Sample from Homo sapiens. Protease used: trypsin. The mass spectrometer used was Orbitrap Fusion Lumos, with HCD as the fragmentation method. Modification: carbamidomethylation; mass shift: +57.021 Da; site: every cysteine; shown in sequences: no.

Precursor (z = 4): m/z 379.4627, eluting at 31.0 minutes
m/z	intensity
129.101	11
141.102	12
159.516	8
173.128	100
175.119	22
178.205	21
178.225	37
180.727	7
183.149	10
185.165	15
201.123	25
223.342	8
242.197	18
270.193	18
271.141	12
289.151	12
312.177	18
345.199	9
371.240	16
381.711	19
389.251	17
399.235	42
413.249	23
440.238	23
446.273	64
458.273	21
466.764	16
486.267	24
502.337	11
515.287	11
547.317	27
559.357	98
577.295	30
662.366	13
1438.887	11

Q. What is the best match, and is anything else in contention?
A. RIESPLK[+114.0429]HQHR (99%)

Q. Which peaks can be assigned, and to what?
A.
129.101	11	none
141.102	12	none
159.516	8	none
173.128	100	none
175.119	22	y1+
178.205	21	none
178.225	37	none
180.727	7	none
183.149	10	none
185.165	15	none
201.123	25	none
223.342	8	none
242.197	18	a2+
270.193	18	b2+
271.141	12	none
289.151	12	y4++
312.177	18	y2+
345.199	9	none
371.240	16	a3+
381.711	19	none
389.251	17	none
399.235	42	b3+
413.249	23	none
440.238	23	y3+
446.273	64	none
458.273	21	a4+
466.764	16	y6++
486.267	24	b4+
502.337	11	none
515.287	11	y7++
547.317	27	none
559.357	98	none
577.295	30	y4+
662.366	13	none
1438.887	11	none

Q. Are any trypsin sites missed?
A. Yes: after R1 (1 in all).

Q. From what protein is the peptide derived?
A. mRNA export factor RAE1 (RAE1, P78406), residues 206 to 216.